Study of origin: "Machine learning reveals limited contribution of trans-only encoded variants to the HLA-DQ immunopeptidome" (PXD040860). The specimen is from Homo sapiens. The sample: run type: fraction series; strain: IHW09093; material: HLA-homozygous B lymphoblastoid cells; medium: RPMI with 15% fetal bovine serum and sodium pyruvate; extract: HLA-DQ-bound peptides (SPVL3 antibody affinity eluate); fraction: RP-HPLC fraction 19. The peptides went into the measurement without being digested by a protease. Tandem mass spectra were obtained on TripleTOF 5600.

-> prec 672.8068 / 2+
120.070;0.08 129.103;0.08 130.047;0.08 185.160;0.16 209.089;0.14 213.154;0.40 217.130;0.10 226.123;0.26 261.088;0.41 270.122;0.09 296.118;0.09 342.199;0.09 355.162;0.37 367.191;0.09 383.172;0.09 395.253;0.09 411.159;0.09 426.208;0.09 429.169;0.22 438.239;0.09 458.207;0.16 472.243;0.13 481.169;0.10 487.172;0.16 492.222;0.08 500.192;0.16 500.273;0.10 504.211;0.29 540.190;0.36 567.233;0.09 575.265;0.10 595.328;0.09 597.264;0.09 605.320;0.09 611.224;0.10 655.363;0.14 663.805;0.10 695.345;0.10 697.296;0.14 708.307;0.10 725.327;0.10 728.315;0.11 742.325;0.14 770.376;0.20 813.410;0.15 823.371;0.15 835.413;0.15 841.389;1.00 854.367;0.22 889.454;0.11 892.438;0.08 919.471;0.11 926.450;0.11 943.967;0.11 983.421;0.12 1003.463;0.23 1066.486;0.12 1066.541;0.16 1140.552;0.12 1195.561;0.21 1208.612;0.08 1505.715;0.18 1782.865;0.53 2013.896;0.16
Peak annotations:
504.211 y4
575.265 y5
213.154 b2
342.199 b3
770.376 b7
841.389 b8
1066.486 b10
1195.561 b11
261.088 y2-H2O
487.172 y4-NH3
823.371 b8-H2O
185.160 a2
663.805 p-H2O++
355.162 PQE internal
500.192 PDTDA internal
Top hit: VIEPDTDAPQEM (99%)
PTMs: none | Calculated mass: 1343.5915 Da | Mass error: +5.6 ppm | Matched intensity: 38% | Bond coverage: 6 of 11 | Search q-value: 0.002 | Measured neutral mass: 1343.599 Da